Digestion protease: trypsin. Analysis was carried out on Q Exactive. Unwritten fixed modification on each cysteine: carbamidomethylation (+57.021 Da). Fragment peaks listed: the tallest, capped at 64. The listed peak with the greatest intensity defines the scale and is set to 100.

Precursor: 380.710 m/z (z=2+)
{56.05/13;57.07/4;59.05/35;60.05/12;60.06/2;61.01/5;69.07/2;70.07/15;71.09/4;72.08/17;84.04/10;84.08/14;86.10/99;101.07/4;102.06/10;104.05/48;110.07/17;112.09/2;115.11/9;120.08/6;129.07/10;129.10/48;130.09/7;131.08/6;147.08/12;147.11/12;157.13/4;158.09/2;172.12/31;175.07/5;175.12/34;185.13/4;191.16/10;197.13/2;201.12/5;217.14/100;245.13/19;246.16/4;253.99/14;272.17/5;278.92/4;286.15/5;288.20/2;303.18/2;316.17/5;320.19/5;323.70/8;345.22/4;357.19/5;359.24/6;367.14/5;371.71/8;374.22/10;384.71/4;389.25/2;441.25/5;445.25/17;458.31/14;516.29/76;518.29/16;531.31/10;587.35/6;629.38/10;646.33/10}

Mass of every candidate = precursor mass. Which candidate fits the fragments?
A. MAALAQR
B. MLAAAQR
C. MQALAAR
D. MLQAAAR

Select B (MLAAAQR).

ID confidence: secure
What each peak is: imm(Q-NH3) = 84.04; imm(L/I) = 86.10; imm(Q) = 101.07; imm(M) = 104.05; imm(R-NH3) = 112.09; internal LA-CO = 157.13; y1-NH3 = 158.09; y1 = 175.12; internal LA = 185.13; a2 = 217.14; b2 = 245.13; y2-NH3 = 286.15; y2 = 303.18; b3 = 316.17; y3-NH3 = 357.19; parent-H2O^2 = 371.71; y3 = 374.22; y4 = 445.25; y5 = 516.29; y6 = 629.38